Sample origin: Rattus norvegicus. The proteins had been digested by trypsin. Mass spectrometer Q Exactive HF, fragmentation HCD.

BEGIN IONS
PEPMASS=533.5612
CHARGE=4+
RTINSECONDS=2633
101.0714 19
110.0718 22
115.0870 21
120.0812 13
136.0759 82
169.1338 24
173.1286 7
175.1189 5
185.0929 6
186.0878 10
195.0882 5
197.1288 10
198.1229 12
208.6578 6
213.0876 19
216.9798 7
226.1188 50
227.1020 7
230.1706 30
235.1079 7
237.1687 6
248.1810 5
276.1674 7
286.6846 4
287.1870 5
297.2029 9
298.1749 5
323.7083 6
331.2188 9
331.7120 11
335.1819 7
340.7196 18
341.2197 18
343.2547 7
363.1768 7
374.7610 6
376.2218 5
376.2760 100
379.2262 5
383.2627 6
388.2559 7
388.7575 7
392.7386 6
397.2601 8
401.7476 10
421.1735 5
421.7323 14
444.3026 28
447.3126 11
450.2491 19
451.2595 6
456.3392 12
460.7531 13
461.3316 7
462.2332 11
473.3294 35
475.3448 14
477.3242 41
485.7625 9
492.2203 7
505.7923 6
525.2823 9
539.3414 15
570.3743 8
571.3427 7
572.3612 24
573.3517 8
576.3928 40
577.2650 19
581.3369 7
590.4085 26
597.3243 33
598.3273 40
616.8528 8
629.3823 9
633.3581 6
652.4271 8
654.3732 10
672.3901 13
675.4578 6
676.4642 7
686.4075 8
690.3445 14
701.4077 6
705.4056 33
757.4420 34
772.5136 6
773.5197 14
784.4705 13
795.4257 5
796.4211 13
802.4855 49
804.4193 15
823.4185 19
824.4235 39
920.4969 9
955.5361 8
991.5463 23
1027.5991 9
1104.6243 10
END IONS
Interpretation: (tmt)-TIQGQYAIPQPDLTK(tmt), confident, 99%
Modified residues: a TMT 6/10/11-plex tag on the N-terminus and a TMT 6/10/11-plex tag on K15; Explained intensity: 35%; Bond coverage: 12 of 14; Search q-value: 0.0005; Observed mass: 2130.216 Da; Cleavage: one end was not made by the enzyme; Order taken from the database: P9-Q10, P11-D12
Fragment annotation: 376.2760 (y(1)), 136.0759 (imm Y), 802.4855 (y(5)), 477.3242 (y(2)), 757.4420 (b(5)), 230.1706 (intact tag), 444.3026 (b(2)), 590.4085 (y(3)), 572.3612 (b(3)), 991.5463 (b(7)), 101.0714 (imm Q), 784.4705 (y(5)-18), 401.7476 (y(5)^2+), 1104.6243 (b(8)), 629.3823 (b(4)), 1027.5991 (y(7)), 331.2188 (b(1)), 920.4969 (b(6)), 392.7386 (y(5)-18^2+), 505.7923 (y(7)-17^2+)